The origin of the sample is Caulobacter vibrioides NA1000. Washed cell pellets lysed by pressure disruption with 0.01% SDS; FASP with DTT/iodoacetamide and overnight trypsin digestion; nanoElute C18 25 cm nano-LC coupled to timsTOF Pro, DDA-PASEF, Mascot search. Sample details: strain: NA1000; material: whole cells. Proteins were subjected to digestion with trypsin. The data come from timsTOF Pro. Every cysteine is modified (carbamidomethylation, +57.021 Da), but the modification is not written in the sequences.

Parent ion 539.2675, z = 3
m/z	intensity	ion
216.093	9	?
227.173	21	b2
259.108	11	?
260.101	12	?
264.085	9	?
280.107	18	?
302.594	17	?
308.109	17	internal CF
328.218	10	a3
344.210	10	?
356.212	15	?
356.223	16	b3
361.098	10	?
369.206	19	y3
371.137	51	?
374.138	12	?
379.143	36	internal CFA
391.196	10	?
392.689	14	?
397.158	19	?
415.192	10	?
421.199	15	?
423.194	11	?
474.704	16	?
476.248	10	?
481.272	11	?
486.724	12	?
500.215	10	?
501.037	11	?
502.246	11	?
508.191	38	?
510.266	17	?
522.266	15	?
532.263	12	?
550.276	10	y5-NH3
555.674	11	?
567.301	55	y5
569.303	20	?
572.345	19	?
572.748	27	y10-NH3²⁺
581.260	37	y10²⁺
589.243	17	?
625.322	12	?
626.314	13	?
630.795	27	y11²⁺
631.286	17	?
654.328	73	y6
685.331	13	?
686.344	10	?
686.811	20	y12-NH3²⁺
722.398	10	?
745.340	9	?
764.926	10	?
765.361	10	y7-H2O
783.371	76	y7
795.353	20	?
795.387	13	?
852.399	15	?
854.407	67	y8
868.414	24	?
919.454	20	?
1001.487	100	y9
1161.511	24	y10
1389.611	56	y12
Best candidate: LLEVCFAESPTHGR - very strong
Modifications: only the fixed ones | Chemical formula: C70H110N20O22S | Mass error: -1.1 ppm | Share of listed intensity explained: 51% | Backbone bonds with an ion: 9 of 13 | Protein: AlphaE superfamily protein (CCNA_01673, A0A0H3C9Z8) | Position in protein: 172-185 | Species: Caulobacter vibrioides | Neutral mass: 1614.781 Da | Residues the ladder does not order: P10-T11, H12-R14